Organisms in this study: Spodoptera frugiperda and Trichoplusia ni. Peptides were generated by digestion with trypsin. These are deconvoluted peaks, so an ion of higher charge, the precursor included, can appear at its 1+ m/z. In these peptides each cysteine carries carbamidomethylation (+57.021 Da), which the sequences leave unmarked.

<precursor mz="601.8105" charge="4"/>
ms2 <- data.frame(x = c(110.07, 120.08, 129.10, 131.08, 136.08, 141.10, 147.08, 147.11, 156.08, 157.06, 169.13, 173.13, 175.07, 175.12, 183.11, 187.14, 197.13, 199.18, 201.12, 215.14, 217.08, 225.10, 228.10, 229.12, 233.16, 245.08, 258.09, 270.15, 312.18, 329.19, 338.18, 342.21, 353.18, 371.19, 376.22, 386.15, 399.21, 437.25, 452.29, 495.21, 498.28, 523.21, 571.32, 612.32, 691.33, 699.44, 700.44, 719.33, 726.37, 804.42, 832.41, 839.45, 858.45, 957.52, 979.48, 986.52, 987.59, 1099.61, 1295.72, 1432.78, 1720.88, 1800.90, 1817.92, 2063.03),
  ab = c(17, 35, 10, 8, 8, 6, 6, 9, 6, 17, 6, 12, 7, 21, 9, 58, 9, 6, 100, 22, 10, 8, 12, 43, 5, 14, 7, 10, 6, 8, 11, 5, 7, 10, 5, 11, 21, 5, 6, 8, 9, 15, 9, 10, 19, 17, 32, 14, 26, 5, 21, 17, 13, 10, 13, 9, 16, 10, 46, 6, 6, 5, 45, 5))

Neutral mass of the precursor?
The m/z less the proton mass (1.00728), all multiplied by 4, is 2403.213 Da.

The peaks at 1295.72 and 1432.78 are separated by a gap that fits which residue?
Observed difference: 137.06. Matching residue: histidine (H). Residue mass: 137.06.

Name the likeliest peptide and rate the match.
#1 DLISSAPCQHPVIFLNNVSHR (0.99)

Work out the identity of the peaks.
a2	201.12
y11	1295.72
y15	1817.92
b2	229.12
F immonium	120.08
y6	726.37
y3	399.21
y1	175.12
H immonium	110.07
internal-SS-H2O	157.06
y7	839.45
internal-PCQH	523.21
internal-PCQHPV	719.33
internal-PCQ	386.15
y9	1099.61
y5	612.32
y8	986.52
internal-PV	197.13
y4	498.28
internal-SH	225.10
internal-SS	175.07
internal-PC	258.09
y14	1720.88
internal-SS-CO	147.08
y12	1432.78
y2	312.18
internal-PV-CO	169.13
y15-NH3	1800.90
y18	2063.03
b3	342.21